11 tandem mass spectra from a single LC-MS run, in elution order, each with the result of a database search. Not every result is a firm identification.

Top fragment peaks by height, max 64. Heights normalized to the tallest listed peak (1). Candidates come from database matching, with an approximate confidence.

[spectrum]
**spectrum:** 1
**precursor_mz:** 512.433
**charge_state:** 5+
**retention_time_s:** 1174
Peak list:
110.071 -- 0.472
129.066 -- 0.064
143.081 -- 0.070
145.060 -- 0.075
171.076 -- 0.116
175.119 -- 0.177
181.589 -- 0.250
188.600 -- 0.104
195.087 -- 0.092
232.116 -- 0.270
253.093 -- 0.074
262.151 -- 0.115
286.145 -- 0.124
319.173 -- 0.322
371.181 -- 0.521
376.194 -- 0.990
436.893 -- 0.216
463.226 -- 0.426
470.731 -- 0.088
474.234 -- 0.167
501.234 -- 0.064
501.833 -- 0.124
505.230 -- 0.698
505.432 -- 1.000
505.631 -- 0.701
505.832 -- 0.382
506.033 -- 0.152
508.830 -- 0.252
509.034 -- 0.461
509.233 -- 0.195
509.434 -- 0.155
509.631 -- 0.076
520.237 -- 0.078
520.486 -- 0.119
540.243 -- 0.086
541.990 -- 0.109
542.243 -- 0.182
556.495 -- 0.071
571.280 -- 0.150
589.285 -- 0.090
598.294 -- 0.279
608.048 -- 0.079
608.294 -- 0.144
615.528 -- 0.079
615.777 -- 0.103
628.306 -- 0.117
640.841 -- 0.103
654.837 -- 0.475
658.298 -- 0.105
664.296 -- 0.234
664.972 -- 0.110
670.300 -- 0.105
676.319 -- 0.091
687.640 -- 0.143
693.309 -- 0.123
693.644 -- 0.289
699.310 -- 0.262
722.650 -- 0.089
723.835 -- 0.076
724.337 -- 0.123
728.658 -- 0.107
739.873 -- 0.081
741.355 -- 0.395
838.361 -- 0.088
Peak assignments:
y(1) +R	175.119
y(2) +S	262.151
y(3) +G	319.173
y(4) +G	376.194
y(4)²⁺	188.600
y(5) +S	463.226
y(5)²⁺	232.116
y(10)	838.361
b(5)	540.243
b(13)²⁺	723.835
b(19)³⁺	670.300
b(20)³⁺ +S	699.310
prec-H2O⁵⁺	508.830
H immonium	110.071
prec-H2O⁵⁺ iso1	509.034
prec-H2O⁵⁺ iso2	509.233
prec-H2O⁵⁺ iso3	509.434
b(13)²⁺ iso1	724.337
Peptide candidates: {"VSTHDQELGHLNN[Deamidated]HHGGSSSSGGSR": "40%", "VSTHDQELGHLN[Deamidated]NHHGGSSSSGGSR": "30%", "VSTHDQ[Deamidated]ELGHLNNHHGGSSSSGGSR": "10%"}
Positional isomers that this scan does not fully resolve.

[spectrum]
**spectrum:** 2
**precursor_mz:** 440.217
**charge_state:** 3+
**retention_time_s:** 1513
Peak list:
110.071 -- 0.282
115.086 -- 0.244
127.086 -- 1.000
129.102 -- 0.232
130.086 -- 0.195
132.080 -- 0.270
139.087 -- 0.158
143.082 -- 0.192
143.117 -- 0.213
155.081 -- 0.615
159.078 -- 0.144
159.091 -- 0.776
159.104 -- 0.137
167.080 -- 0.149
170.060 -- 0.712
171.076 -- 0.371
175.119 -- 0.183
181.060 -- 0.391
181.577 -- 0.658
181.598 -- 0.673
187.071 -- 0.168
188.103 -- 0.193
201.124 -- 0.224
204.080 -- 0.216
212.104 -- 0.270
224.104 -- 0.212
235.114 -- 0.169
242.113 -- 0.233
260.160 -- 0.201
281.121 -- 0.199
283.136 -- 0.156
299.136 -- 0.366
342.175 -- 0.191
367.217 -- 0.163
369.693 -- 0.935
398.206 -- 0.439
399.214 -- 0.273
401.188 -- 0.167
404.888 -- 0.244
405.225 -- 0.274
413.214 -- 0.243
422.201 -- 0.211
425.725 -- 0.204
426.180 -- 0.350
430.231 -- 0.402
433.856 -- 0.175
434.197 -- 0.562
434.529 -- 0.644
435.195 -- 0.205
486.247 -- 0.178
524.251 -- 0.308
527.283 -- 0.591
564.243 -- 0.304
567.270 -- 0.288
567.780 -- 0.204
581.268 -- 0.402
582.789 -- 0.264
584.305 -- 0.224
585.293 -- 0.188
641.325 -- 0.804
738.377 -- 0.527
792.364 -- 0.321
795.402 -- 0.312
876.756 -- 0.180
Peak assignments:
y(2) +P[Oxidation]K	260.160
y(4) +P[Oxidation]G	430.231
y(5) +P	527.283
y(6) +G	584.305
y(7) +G	641.325
y(8) +P	738.377
y(8)²⁺	369.693
y(9) +G	795.402
y(9)²⁺	398.206
y(13)²⁺	582.789
b(2) +GP	155.081
b(3) +S	242.113
b(4) +G	299.136
b(6) +PQ	524.251
b(7) +G	581.268
b(10) +PGG	792.364
y(1)-H2O	129.102
y(1)-NH3	130.086
y(6)-NH3	567.270
b(3)-H2O	224.104
b(4)-H2O	281.121
b(7)-NH3	564.243
a(2)	127.086
internal P[Oxidation]G-CO	143.082
internal P[Oxidation]G	171.076
internal GPG	212.104
internal PGGPP[Oxidation]	422.201
Peptide candidates: {"GPSGPQGPGGPP[Oxidation]GP[Oxidation]K": "70%"}

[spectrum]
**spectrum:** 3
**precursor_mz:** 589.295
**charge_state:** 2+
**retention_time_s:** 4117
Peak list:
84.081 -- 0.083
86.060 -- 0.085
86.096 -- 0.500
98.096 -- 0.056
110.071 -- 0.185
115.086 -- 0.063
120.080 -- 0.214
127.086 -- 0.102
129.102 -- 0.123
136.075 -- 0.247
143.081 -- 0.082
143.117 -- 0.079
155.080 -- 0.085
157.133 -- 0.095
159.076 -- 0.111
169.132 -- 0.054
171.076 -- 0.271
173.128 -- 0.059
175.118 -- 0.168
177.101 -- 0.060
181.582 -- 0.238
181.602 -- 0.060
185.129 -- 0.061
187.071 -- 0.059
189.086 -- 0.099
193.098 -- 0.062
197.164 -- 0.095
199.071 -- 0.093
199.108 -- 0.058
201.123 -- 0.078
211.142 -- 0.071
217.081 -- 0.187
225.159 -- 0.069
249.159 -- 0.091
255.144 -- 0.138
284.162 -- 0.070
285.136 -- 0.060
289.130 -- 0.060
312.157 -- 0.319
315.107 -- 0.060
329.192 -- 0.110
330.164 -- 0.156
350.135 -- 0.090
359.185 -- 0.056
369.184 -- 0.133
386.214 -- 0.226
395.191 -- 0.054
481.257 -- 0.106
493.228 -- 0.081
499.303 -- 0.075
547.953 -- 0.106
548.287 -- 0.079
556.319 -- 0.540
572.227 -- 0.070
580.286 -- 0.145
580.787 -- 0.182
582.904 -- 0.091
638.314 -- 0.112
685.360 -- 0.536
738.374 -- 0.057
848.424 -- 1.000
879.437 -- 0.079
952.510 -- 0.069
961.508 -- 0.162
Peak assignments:
y(1) +R	175.118
y(3) +GP	329.192
y(4) +G	386.214
y(6) +GI	556.319
y(7) +E	685.360
y(8) +Y	848.424
y(9) +I	961.508
y(9)²⁺	481.257
b(2) +DT	217.081
b(3) +I	330.164
b(4) +Y	493.228
y(2)-NH3	255.144
y(4)-NH3	369.184
b(2)-H2O	199.071
b(3)-H2O	312.157
a(2)	189.086
prec-H2O²⁺	580.286
internal GP-CO	127.086
internal GP	155.080
internal EG-CO	159.076
internal EG	187.071
internal YEG	350.135
L/I immonium	86.096
Y immonium	136.075
prec-H2O²⁺ iso1	580.787
Peptide candidates: {"DTIYEGIGGPR": "99%"}
Chemical formula: C51H80N14O18; Matched intensity: 61%; Protein match: Collagen alpha-1(V) chain (COL5A1, P20908); Residues: 439-449

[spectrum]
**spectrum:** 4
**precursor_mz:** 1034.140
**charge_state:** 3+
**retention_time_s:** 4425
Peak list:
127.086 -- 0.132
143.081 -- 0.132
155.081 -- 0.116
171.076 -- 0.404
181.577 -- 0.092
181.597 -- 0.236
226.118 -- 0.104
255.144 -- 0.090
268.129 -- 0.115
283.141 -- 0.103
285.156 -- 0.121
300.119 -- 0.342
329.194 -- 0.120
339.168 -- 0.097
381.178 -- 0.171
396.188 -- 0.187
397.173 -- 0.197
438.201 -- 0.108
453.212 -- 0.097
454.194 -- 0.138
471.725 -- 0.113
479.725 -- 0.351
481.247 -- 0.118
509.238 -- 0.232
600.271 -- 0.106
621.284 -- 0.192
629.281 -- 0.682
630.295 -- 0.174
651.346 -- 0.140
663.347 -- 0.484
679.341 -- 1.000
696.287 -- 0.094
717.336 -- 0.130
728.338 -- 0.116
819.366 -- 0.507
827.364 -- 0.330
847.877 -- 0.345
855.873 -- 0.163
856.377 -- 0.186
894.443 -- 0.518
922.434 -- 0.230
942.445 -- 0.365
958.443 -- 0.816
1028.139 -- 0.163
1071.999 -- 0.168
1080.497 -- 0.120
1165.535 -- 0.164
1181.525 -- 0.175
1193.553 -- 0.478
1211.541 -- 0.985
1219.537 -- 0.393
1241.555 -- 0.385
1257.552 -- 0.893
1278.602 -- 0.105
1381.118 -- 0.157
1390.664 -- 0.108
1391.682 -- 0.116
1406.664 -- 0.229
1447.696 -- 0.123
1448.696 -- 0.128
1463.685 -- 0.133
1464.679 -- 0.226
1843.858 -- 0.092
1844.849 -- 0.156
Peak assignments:
y(3) +GPR	329.194
y(7)	717.336
y(10) +P[Oxidation]GA	958.443
y(10)²⁺	479.725
y(13) +P[Oxidation]GE	1257.552
y(13)²⁺	629.281
y(17)²⁺	819.366
y(18)²⁺ +G	847.877
y(25)²⁺	1211.541
b(8)	679.341
b(14)	1278.602
b(15) +Q	1406.664
b(16) +G	1463.685
b(20)	1843.858
y(2)-NH3	255.144
y(10)-CH4SO	894.443
y(13)-CH4SO	1193.553
a(8)	651.346
prec-H2O³⁺	1028.139
internal PG-CO	127.086
internal P[Oxidation]G-CO	143.081
internal PG	155.081
internal P[Oxidation]G	171.076
internal PQ	226.118
internal GP[Oxidation]P	268.129
internal GPQ	283.141
internal GEP[Oxidation]	300.119
internal P[Oxidation]PGA	339.168
internal P[Oxidation]GP[Oxidation]P	381.178
internal P[Oxidation]GPQ	396.188
internal PGEP[Oxidation]	397.173
internal P[Oxidation]GP[Oxidation]PG	438.201
internal P[Oxidation]GPQG	453.212
internal PGEP[Oxidation]G	454.194
internal P[Oxidation]GP[Oxidation]PGA	509.238
b(16) iso1	1464.679
b(20) iso1	1844.849
Peptide candidates: {"GLP[Oxidation]GP[Oxidation]PGAP[Oxidation]GPQGFQGPPGEP[Oxidation]GEP[Oxidation]GASGPM[Oxidation]GPR": "10%", "GLP[Oxidation]GPPGAP[Oxidation]GP[Oxidation]QGFQGPPGEP[Oxidation]GEP[Oxidation]GASGPM[Oxidation]GPR": "10%", "GLP[Oxidation]GPP[Oxidation]GAPGP[Oxidation]QGFQGPPGEP[Oxidation]GEP[Oxidation]GASGPM[Oxidation]GPR": "10%"}
Positional isomers that this scan does not fully resolve.

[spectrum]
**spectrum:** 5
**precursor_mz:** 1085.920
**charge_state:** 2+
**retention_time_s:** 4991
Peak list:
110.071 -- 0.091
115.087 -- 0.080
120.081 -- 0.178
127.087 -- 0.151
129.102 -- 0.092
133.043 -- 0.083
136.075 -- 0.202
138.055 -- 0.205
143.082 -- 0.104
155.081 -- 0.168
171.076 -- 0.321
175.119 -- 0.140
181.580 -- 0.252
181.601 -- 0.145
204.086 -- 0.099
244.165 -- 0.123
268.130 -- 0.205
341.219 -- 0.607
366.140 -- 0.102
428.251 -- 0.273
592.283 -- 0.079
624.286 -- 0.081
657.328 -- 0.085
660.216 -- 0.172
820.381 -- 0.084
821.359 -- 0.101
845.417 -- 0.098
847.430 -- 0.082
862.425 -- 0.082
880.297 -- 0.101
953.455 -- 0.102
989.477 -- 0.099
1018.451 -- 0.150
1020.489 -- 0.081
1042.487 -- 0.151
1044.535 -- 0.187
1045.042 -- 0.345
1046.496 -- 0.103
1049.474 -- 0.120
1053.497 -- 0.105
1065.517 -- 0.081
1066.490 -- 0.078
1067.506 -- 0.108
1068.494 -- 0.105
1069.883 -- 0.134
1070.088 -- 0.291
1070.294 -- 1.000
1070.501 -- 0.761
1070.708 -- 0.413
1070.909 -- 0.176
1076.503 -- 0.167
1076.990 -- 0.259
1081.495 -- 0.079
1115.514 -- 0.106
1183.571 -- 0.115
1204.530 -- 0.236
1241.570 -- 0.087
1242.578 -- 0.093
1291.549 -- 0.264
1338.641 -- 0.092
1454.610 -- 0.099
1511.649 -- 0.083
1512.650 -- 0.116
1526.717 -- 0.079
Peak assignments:
y(2) +PK	244.165
y(3) +P	341.219
y(4) +S	428.251
y(9)	1018.451
y(12) +SGE	1291.549
y(13) +Y	1454.610
b(5)	660.216
b(7) +GY	880.297
y(1)-H2O	129.102
a(1)	133.043
Y immonium	136.075
Peptide candidates: {"C[Carbamidomethyl]IC[Carbamidomethyl]N[Ammonia-loss]EGYSGEDC[Carbamidomethyl]SEVSPPK": "40%"}

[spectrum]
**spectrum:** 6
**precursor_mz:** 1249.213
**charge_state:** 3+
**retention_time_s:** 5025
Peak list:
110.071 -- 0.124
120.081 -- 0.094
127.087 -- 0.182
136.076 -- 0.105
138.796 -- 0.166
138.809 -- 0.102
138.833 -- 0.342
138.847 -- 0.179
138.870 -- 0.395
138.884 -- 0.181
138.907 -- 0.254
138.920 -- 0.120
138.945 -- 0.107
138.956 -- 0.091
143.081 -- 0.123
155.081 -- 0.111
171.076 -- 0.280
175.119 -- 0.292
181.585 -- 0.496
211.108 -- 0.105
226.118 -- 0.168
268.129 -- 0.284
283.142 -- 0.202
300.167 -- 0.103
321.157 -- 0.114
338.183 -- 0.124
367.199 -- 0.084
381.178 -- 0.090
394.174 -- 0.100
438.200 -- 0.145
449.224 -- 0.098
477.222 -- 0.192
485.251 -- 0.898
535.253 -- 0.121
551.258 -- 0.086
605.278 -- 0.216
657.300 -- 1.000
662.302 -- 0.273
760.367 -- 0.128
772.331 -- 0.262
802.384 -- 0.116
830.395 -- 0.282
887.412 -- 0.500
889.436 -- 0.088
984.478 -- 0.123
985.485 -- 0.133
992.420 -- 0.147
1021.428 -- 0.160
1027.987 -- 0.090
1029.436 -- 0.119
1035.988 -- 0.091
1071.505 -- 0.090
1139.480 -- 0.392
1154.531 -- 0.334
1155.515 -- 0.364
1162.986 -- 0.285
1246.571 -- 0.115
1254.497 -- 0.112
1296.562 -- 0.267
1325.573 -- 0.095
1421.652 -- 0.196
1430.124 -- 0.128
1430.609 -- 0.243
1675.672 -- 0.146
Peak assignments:
y(1) +R	175.119
y(2) +Y	338.183
y(3) +F	485.251
y(5) +GD	657.300
y(6) +D	772.331
y(8) +GY	992.420
y(9) +F	1139.480
y(10) +D	1254.497
y(15)	1675.672
y(19)²⁺	1029.436
y(22)²⁺ +PP[Oxidation]G	1162.986
y(25)²⁺ +PP[Oxidation]G	1296.562
y(28)²⁺ +PP[Oxidation]G	1430.124
b(2) +GP	155.081
b(3) +Q	283.142
b(5) +GH	477.222
b(6) +Q	605.278
b(7) +G	662.302
b(9) +PA	830.395
b(10) +G	887.412
b(11) +P	984.478
b(13) +P[Oxidation]G	1154.531
b(16) +PP[Oxidation]G	1421.652
b(23)²⁺	1035.988
b(28)²⁺	1246.571
y(2)-NH3	321.157
a(2)	127.087
a(5)	449.224
internal P[Oxidation]G-CO	143.081
internal P[Oxidation]G	171.076
internal PP[Oxidation]	211.108
internal PQ	226.118
internal GPP[Oxidation]	268.129
internal P[Oxidation]GPP[Oxidation]	381.178
internal P[Oxidation]GPP[Oxidation]G	438.200
internal PP[Oxidation]GPP[Oxidation]G	535.253
H immonium	110.071
F immonium	120.081
Y immonium	136.076
b(11) iso1	985.485
Peptide candidates: {"GPQGHQGPAGPP[Oxidation]GPP[Oxidation]GPP[Oxidation]GP[Oxidation]P[Oxidation]GVSGGGYDFGYDGDFYR": "35%", "GPQGHQGPAGPP[Oxidation]GPP[Oxidation]GP[Oxidation]P[Oxidation]GPP[Oxidation]GVSGGGYDFGYDGDFYR": "35%"}
Positional isomers that this scan does not fully resolve.

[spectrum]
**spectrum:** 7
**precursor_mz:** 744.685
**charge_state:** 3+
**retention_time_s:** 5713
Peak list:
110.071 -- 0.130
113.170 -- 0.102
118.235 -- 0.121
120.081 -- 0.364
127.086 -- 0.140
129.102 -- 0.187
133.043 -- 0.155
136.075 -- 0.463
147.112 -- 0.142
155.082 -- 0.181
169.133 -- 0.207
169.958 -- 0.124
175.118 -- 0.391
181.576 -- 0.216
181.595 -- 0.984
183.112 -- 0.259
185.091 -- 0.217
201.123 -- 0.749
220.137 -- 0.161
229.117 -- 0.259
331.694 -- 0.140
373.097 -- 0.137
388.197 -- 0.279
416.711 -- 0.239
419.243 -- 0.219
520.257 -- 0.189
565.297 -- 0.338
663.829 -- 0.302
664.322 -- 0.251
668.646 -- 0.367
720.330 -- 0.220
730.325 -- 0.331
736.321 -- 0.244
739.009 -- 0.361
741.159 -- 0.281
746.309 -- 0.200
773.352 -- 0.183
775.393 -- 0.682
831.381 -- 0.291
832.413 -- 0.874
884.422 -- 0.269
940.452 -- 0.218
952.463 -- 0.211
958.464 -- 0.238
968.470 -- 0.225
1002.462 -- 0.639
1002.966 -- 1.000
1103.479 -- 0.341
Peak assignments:
y(1) +R	175.118
y(3) +PF	419.243
y(6) +PVC[Carbamidomethyl]	775.393
y(6)²⁺	388.197
y(7) +G	832.413
y(7)²⁺	416.711
y(10)²⁺ +PSL	565.297
y(17)²⁺	1002.462
y(17)³⁺	668.646
b(2) +EV	229.117
b(9)	1103.479
b(13)-H2O²⁺	720.330
a(2)	201.123
prec-NH3³⁺	739.009
internal GP-CO	127.086
internal GP	155.082
internal PS	185.091
internal PDDRDF	746.309
F immonium	120.081
C(cam) immonium	133.043
y(17)²⁺ iso1	1002.966
Peptide candidates: {"EVPDDRDFEPSLGPVC[Carbamidomethyl]PFR": "80%"}

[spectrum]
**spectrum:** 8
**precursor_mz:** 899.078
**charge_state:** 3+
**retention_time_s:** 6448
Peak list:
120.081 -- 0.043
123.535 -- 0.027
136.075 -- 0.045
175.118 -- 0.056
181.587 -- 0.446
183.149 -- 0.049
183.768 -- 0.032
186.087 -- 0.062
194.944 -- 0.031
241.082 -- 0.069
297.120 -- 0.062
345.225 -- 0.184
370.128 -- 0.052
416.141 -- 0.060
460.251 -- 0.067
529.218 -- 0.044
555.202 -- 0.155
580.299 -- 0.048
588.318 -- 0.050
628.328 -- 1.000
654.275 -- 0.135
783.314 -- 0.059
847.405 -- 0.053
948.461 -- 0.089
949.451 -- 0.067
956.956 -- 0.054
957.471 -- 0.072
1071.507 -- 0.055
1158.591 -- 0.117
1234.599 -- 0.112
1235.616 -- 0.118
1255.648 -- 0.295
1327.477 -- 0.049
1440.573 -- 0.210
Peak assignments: no ion series assigned
Peptide candidates: not identified

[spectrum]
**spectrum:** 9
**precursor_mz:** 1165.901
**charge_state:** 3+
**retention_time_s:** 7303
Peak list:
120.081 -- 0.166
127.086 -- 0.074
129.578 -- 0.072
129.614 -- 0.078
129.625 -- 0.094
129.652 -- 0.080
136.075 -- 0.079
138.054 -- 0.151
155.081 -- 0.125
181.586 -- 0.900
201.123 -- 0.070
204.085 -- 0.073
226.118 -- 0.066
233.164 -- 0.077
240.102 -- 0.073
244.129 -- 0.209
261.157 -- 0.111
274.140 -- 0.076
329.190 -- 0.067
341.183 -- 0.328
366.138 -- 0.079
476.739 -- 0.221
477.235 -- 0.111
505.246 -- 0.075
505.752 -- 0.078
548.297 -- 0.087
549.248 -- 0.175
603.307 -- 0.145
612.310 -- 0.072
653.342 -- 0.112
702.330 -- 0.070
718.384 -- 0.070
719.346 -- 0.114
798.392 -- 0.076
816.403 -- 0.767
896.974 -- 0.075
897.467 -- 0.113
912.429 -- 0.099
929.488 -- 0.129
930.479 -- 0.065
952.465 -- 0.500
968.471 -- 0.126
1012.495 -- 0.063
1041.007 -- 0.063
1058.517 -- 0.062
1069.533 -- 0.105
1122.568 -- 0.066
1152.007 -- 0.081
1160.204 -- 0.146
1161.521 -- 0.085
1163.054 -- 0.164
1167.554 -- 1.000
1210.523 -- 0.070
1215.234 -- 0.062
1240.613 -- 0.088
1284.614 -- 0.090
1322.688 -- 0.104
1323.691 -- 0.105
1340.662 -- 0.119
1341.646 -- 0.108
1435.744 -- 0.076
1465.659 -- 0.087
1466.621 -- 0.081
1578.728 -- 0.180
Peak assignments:
y(3) +GGK	261.157
y(5) +C[Carbamidomethyl]Q	549.248
y(7) +GL	719.346
y(8) +P	816.403
y(9) +L	929.488
y(10) +E	1058.517
b(2) +PG	155.081
b(8)	798.392
b(9) +N	912.429
b(10)²⁺ +P	505.246
b(11) +I	1122.568
b(12)²⁺ +T	612.310
b(13) +V	1322.688
b(14) +I	1435.744
b(14)²⁺	718.384
b(17)²⁺ +LED	896.974
b(24)²⁺	1340.662
y(3)-NH3	244.129
y(7)-NH3	702.330
b(12)-H2O²⁺	603.307
b(13)-NH3²⁺	653.342
a(2)	127.086
prec-NH3³⁺	1160.204
F immonium	120.081
b(10)²⁺ iso1	505.752
b(17)²⁺ iso1	897.467
b(13) iso1	1323.691
Peptide candidates: {"PGGEGFRPNPITVILEDIDEC[Carbamidomethyl]QELPGLC[Carbamidomethyl]QGGK": "90%"}
Chemical formula: C150H239N41O51S2; Matched intensity: 38%; Protein match: Fibrillin-1 (FBN1, P35555); Residues: 1590-1621

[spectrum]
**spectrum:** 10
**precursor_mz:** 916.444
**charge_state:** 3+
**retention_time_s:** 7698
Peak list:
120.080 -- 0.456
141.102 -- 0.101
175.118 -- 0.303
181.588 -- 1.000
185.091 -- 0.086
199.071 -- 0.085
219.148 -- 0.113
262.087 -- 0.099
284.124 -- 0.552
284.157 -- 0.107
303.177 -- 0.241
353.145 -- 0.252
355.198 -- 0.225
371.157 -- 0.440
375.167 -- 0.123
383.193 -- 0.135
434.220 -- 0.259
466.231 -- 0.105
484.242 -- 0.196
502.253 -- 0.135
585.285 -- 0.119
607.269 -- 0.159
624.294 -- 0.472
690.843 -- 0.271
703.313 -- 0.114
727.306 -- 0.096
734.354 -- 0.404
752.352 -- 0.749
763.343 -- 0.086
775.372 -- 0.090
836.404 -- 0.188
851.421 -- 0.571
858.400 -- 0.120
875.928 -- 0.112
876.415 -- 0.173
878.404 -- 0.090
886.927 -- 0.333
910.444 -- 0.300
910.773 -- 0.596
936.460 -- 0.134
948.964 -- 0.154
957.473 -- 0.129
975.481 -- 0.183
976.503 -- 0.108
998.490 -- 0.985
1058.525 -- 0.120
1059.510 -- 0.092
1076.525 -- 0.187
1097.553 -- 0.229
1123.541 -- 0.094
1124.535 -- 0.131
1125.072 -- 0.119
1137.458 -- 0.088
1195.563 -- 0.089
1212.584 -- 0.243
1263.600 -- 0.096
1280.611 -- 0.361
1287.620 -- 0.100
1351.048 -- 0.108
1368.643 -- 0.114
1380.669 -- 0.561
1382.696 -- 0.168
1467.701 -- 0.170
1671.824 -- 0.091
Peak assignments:
y(1) +R	175.118
y(2) +Q	303.177
y(3) +M	434.220
y(4) +W[Trp->Kynurenin]	624.294
y(5) +Q	752.352
y(6) +V	851.421
y(7) +F	998.490
y(8) +V	1097.553
y(9) +D	1212.584
y(11) +PA	1380.669
y(11)²⁺	690.843
y(12) +S	1467.701
y(12)²⁺	734.354
y(14)²⁺ +GF	836.404
y(15)²⁺ +T	886.927
y(16)²⁺ +V	936.460
y(19)²⁺ +TC[Carbamidomethyl]L	1123.541
b(5)	502.253
b(7) +TC[Carbamidomethyl]	763.343
b(8) +L	876.415
b(9) +V	975.481
b(10) +T	1076.525
b(12) +GF	1280.611
y(4)-NH3	607.269
y(9)-NH3	1195.563
y(15)-NH3²⁺	878.404
b(2)-H2O	199.071
b(4)-H2O	371.157
b(5)-H2O	484.242
b(6)-H2O	585.285
b(8)-H2O	858.400
b(9)-H2O	957.473
b(10)-H2O	1058.525
prec-H2O³⁺	910.444
prec-NH3³⁺	910.773
internal SP	185.091
internal TC[Carbamidomethyl]	262.087
internal PAD	284.124
internal PADV	383.193
F immonium	120.080
Peptide candidates: {"ESATITC[Carbamidomethyl]LVTGFSPADVFVQW[Trp->Kynurenin]MQR": "90%"}
Chemical formula: C121H187N31O38S2; Matched intensity: 74%

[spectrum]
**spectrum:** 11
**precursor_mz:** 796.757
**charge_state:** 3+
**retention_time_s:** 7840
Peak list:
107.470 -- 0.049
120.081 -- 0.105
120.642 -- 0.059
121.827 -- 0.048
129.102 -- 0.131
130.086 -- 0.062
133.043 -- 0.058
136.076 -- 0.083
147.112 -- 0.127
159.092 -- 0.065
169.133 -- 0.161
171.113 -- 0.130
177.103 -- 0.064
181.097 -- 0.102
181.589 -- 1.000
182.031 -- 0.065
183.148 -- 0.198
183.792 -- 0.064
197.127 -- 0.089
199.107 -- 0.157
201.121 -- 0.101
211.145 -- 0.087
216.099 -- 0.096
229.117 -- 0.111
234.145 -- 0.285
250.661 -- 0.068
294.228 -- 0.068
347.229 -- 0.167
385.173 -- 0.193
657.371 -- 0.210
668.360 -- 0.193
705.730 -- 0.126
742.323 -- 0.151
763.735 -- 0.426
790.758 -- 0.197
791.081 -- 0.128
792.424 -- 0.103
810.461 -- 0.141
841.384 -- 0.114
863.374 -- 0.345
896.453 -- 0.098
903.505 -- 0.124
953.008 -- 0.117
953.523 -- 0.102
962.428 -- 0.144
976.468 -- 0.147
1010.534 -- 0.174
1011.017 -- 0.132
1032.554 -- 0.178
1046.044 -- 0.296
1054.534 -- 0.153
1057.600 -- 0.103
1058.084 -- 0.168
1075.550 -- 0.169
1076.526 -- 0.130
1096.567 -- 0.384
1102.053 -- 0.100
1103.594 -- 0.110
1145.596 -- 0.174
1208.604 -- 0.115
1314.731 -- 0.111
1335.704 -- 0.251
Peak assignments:
y(1) +K	147.112
y(2) +S	234.145
y(3) +L	347.229
y(8)	903.505
y(9) +E	1032.554
y(10) +A	1103.594
y(12)²⁺ +PL	657.371
y(17)²⁺	953.008
y(18)²⁺ +D	1010.534
y(19)²⁺ +A	1046.044
y(20)²⁺ +T	1096.567
y(21)³⁺ +P	763.735
b(2) +VP	197.127
b(8)	863.374
y(1)-H2O	129.102
y(1)-NH3	130.086
a(2)	169.133
prec-H2O³⁺	790.758
prec-NH3³⁺	791.081
internal PTAD	385.173
Peptide candidates: {"VPTADLEDVLPLAEDITNILSK plus a sodium ion in place of a proton (+21.982 Da), site not determined": "90%"}
Protein match: Vitamin D-binding protein (GC, P02774); Residues: 243-264

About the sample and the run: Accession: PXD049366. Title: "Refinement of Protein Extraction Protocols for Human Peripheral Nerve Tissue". Organism(s): Homo sapiens. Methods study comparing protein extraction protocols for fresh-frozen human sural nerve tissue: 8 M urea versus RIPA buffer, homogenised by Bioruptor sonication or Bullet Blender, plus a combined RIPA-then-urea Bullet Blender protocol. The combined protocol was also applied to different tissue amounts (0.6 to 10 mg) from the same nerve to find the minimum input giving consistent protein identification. Sample conditions: material: sural nerve tissue, fresh frozen; extract: 8 M urea, Bioruptor sonication. The protein sample was treated with trypsin for digestion. MS instrument: Orbitrap Eclipse | fragmentation: HCD.